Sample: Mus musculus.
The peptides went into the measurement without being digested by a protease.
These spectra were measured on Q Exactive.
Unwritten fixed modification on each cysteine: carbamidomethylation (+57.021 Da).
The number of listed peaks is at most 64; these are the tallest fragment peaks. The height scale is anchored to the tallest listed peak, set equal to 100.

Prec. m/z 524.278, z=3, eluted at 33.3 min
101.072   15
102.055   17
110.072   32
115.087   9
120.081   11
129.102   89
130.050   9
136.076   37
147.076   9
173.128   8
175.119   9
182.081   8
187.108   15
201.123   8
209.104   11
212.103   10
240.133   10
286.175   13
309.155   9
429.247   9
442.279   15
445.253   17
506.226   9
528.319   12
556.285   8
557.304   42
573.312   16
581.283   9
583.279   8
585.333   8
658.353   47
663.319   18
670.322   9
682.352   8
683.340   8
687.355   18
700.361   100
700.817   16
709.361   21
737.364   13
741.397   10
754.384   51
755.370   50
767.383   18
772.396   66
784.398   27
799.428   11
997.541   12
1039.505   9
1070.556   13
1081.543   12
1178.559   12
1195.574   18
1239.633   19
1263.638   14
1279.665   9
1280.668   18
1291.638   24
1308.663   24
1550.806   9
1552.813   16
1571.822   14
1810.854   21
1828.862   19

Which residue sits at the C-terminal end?
L/I, that is, leucine or isoleucine.

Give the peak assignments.
286.175 (y3+ +PGL), 442.279 (y4+ +R), 557.304 (y5+ +D), 658.353 (y6+ +T), 772.396 (y7+ +N), 429.247 (b4+), 528.319 (b5+ +V), 585.333 (b6+ +G), 700.361 (b7+ +D), 799.428 (b8+ +V), 754.384 (y7-H2O+), 755.370 (y7-NH3+), 240.133 (b2-NH3+), 120.081 (b2-H2O++), 682.352 (b7-H2O+), 683.340 (b7-NH3+), 101.072 (imm Q)

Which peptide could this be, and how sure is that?
KQATVGDVNTDRPGL
Posterior probability: 99%

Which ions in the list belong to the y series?
y3, y4, y5, y6 and y7.

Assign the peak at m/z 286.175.
m/z 286.175 is due to y3+, that is, the last 3 residues (PGL), charge 1+.

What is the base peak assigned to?
At m/z 700.361 the ion is b7+, which denotes the first 7 residues (KQATVGD), charge 1+.